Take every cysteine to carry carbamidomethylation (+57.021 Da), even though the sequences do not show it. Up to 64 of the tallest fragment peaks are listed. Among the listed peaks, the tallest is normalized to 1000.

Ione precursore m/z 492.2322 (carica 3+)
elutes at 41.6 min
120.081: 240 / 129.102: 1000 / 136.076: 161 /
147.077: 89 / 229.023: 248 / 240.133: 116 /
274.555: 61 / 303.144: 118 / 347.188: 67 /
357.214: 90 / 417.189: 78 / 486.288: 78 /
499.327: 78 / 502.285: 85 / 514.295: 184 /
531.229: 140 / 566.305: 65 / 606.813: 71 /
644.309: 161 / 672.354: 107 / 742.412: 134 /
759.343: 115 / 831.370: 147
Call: KEVTEEDLNNHF - confident
Modified residues: none
Molecular formula: C63H95N17O24
Theoretical neutral mass: 1473.6736 Da
Precursor mass error: +0.8 ppm
Bonds covered: 6 of 11
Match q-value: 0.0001
Species: Homo sapiens
Ion assignments:
120.081: 240 [imm(F)] / 129.102: 1000 [?] / 136.076: 161 [?] /
147.077: 89 [?] / 229.023: 248 [?] / 240.133: 116 [b2-H2O] /
274.555: 61 [?] / 303.144: 118 [y2] / 347.188: 67 [?] /
357.214: 90 [b3] / 417.189: 78 [y3] / 486.288: 78 [?] /
499.327: 78 [?] / 502.285: 85 [?] / 514.295: 184 [?] /
531.229: 140 [y4] / 566.305: 65 [?] / 606.813: 71 [?] /
644.309: 161 [y5] / 672.354: 107 [?] / 742.412: 134 [?] /
759.343: 115 [y6] / 831.370: 147 [b7]

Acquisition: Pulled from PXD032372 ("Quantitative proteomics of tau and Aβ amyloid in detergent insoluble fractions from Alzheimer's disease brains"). The sample was sourced from Homo sapiens. Sample details: material: frontal cortex; clinical group: Alzheimer's disease. Protease for the digest: Lys-N. For these measurements the instrument was Orbitrap Eclipse and fragmentation was done by HCD.